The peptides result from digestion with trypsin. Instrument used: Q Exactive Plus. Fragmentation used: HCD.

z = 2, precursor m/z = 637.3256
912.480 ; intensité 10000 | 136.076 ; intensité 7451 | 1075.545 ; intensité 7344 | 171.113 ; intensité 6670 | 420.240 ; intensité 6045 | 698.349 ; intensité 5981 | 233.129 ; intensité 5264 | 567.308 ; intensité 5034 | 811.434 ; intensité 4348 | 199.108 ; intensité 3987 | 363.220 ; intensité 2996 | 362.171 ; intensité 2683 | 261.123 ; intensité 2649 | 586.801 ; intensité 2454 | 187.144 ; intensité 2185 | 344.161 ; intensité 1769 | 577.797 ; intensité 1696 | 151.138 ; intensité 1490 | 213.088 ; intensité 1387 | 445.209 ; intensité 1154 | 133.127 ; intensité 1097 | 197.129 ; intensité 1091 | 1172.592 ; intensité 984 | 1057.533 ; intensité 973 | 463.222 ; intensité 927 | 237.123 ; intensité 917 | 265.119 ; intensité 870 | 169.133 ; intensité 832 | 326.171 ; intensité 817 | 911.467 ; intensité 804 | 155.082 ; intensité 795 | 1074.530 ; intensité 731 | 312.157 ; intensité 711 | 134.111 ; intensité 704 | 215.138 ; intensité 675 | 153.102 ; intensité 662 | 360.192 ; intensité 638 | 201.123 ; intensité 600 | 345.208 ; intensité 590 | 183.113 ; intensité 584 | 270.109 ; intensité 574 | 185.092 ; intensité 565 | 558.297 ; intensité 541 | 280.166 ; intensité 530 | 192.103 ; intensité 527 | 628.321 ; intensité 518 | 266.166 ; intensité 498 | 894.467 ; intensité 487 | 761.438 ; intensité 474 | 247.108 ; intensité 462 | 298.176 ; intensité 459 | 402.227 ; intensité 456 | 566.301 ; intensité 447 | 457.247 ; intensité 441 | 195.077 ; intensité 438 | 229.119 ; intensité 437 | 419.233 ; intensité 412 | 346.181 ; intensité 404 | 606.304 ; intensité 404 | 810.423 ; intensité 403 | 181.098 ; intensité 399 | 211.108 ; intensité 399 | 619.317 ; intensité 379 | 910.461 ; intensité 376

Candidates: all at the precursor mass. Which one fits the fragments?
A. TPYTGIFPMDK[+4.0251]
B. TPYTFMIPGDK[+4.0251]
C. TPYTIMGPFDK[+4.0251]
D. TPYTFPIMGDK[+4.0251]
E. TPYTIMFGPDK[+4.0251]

Answer: E (TPYTIMFGPDK[+4.0251]). Matches among the b and y ions: 10 for A, 11 for B, 12 for C, 11 for D and 14 for E.

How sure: 99%
Assigned peaks:
- y1-H2O, 133.127
- y1-NH3, 134.111
- Imm-Y, 136.076
- y1, 151.138
- internal GP, 155.082
- a2, 171.113
- b2-H2O, 181.098
- internal PD-CO, 185.092
- internal TI-CO, 187.144
- internal TI-H2O, 197.129
- b2, 199.108
- internal PD, 213.088
- internal TI, 215.138
- internal PY-CO, 233.129
- internal YT-CO, 237.123
- internal YT-H2O, 247.108
- internal PY, 261.123
- internal YT, 265.119
- y2, 266.166
- internal GPD, 270.109
- b3-H2O, 344.161
- y3-H2O, 345.208
- internal TIM, 346.181
- b3, 362.171
- y3, 363.220
- y4-H2O, 402.227
- y4, 420.240
- b4-H2O, 445.209
- b4, 463.222
- b5-H2O, 558.297
- y5, 567.308
- y10-H2O^2, 577.797
- y10^2, 586.801
- precursor-H2O^2, 628.321
- y6, 698.349
- y7, 811.434
- y8-H2O, 894.467
- y8, 912.480
- y9-H2O, 1057.533
- y9, 1075.545
- y10, 1172.592